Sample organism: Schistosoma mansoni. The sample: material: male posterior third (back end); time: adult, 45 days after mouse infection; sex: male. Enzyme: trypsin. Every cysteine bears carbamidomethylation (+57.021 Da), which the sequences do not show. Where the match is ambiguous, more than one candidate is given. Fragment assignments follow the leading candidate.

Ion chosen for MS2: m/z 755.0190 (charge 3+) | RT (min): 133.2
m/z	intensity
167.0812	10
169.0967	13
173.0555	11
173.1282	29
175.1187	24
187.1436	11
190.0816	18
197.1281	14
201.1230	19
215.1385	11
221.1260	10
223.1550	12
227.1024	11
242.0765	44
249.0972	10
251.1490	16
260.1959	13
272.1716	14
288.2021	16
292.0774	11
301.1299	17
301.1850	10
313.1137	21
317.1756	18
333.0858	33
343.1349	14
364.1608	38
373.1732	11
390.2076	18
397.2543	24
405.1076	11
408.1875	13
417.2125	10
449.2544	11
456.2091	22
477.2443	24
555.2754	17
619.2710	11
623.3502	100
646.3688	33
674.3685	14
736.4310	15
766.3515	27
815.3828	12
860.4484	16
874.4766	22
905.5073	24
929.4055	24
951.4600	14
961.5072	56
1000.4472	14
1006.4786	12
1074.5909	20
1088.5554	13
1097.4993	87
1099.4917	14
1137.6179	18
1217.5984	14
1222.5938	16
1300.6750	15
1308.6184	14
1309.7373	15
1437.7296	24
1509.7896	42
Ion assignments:
260.20 → y(2)
397.25 → y(3)
623.35 → y(5)
736.43 → y(6)
1137.62 → y(9)
1300.68 → y(10)
1437.73 → y(11)
173.06 → b(2)
333.09 → b(3)
Proposed sequence: DGCAFFQHYCQLLPEHIK
Assignment confidence: confident
Chemical formula: C102H147N27O28S2 | Theoretical neutral mass: 2262.0350 Da | Bonds covered: 9 of 17 | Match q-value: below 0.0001 | Protein's organism: Schistosoma mansoni | Precursor neutral mass: 2262.035 Da